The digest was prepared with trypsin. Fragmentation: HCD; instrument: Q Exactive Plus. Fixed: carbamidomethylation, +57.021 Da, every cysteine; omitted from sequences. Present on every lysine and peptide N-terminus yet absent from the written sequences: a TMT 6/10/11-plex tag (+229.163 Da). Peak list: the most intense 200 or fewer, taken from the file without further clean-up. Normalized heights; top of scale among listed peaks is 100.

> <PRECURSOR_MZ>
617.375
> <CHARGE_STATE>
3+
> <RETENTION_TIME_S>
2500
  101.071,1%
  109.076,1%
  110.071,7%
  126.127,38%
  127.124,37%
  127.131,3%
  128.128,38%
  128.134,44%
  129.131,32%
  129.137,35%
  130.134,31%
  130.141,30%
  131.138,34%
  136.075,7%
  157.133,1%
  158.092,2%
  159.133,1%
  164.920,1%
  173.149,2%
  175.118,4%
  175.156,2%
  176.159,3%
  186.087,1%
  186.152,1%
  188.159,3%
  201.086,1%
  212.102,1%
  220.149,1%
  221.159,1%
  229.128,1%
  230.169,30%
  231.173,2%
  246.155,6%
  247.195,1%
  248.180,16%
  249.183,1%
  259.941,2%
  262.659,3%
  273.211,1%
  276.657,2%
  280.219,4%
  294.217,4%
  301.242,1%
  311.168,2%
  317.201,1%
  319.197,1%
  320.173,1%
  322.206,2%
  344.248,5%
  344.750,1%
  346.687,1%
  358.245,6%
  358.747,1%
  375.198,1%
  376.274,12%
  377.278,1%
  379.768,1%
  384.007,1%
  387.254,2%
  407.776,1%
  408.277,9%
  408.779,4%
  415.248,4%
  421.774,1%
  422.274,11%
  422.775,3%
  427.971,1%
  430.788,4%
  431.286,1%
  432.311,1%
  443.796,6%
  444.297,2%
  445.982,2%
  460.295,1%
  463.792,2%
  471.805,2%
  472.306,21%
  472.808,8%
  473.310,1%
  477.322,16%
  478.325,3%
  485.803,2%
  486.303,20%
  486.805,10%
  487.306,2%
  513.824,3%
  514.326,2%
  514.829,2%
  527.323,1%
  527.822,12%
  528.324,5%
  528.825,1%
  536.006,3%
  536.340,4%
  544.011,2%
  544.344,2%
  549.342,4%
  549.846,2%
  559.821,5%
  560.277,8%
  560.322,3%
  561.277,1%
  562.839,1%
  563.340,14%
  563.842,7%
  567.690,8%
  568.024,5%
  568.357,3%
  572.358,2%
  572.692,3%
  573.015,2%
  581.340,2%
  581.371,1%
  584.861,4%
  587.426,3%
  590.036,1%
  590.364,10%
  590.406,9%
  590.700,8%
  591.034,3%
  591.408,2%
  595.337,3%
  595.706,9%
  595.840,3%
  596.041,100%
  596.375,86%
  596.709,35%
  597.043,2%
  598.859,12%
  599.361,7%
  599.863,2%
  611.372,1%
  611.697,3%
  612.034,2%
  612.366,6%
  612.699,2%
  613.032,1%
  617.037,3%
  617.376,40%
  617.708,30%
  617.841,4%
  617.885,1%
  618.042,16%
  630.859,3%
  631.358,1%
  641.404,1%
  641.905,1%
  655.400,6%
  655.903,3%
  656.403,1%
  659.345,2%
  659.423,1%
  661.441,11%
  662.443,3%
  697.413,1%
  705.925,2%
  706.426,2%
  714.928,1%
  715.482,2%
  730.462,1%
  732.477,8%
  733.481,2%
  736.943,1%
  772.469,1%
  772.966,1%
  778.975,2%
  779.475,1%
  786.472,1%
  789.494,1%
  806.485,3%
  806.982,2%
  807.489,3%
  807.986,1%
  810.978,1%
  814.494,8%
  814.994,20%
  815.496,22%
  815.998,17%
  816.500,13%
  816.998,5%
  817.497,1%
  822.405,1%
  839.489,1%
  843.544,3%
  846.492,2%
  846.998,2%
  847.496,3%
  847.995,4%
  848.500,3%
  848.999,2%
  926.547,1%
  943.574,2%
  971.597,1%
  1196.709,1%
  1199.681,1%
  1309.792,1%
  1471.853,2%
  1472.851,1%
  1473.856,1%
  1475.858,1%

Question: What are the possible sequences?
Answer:
#1 KQQQM(ox)AALTK, 99%

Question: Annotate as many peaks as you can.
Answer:
ion	m/z
imm Q	101.071
reporter	126.127
reporter	127.124
reporter	127.131
reporter	128.128
reporter	128.134
reporter	129.131
reporter	129.137
reporter	130.134
reporter	130.141
reporter	131.138
tag ion	230.169
tag ion M+1	231.173
b1++	294.217
b2++	358.245
b2++ M+1	358.747
y1	376.274
y1 M+1	377.278
b3++	422.274
b3++ M+1	422.775
y2-NH3	460.295
y2	477.322
y2 M+1	478.325
b4++	486.303
b4++ M+1	486.805
b4++ M+2	487.306
b5++	559.821
b5++ M+1	560.322
b1	587.426
y3	590.406
y3 M+1	591.408
b6++	595.337
b6++ M+1	595.840
parent-CH4SO+++	596.041
parent-CH4SO+++ M+1	596.375
parent-CH4SO+++ M+2	596.709
parent-CH4SO+++ M+3	597.043
parent-H2O+++	611.372
parent-NH3+++	611.697
parent-NH3+++ M+1	612.034
parent+++	617.376
parent+++ M+1	617.708
parent+++ M+2	618.042
b7++	630.859
b7++ M+1	631.358
y4	661.441
y4 M+1	662.443
b2	715.482
y5	732.477
y5 M+1	733.481
b3	843.544
y7-CH4SO	943.574
b4	971.597
b7-CH4SO	1196.709
y9-CH4SO	1199.681
b8-CH4SO	1309.792

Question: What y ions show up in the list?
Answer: y1, y2, y3, y4 and y5.

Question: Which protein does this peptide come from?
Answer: Structural maintenance of chromosomes flexible hinge domain-containing protein 1 (Smchd1, Q6P5D8), residues 1620 to 1629.

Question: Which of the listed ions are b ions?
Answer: b1, b2, b3, b4, b5, b6 and b7.